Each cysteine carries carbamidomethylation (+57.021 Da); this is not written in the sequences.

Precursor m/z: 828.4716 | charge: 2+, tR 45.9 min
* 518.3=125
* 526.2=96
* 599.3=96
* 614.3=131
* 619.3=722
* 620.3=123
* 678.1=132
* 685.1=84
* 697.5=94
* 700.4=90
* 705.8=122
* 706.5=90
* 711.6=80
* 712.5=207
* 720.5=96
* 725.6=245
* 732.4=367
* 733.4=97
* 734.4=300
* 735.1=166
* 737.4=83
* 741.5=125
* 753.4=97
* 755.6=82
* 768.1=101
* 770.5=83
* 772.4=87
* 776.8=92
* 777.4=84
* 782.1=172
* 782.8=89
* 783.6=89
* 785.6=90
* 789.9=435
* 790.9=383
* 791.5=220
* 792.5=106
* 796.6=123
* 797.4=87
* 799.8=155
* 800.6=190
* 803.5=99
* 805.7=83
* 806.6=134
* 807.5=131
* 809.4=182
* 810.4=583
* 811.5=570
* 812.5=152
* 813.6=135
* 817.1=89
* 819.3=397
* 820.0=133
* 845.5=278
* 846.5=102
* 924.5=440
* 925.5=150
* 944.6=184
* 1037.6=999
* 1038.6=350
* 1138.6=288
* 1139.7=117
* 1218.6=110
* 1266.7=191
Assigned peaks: 518.3 -> y7+, 619.3 -> y8+ +T, 732.4 -> y9+ +I, 845.5 -> y10+ +L, 944.6 -> y11+ +V, 599.3 -> b6+, 712.5 -> b7+ +I, 924.5 -> b9+ +VL, 1037.6 -> b10+ +I, 1138.6 -> b11+ +T, 1266.7 -> b13+ +GA, 734.4 -> b16++ +GSG, 819.3 -> p-H2O++, 620.3 -> y8+ M+1, 733.4 -> y9+ M+1, 846.5 -> y10+ M+1, 925.5 -> b9+ M+1, 1038.6 -> b10+ M+1, 1139.7 -> b11+ M+1
Assignment: KNVAGEIVLITGAGSGLG
Confidence: 99%
Alternative assignments: -
Modified residues: none
Calculated mass: 1654.9254 Da
Error: +2.0 ppm
Intensity explained: 45%
Bonds covered: 8 of 17
Precursor neutral mass: 1654.929 Da
Peptide ends: one end was not made by the enzyme
Residues the ladder does not order: K1-E6, G12-A13, G14-G16, L17-G18

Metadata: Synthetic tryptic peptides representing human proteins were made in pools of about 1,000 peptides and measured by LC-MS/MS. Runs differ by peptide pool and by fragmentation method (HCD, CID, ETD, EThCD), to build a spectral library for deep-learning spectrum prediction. Conditions of this sample: run type: standard; material: synthetic tryptic peptide pool. Fragment spectra were generated by CID and measured on Orbitrap Fusion ETD. Low-resolution MS/MS; allow 0.5 m/z on fragment masses. Source: synthetic peptides.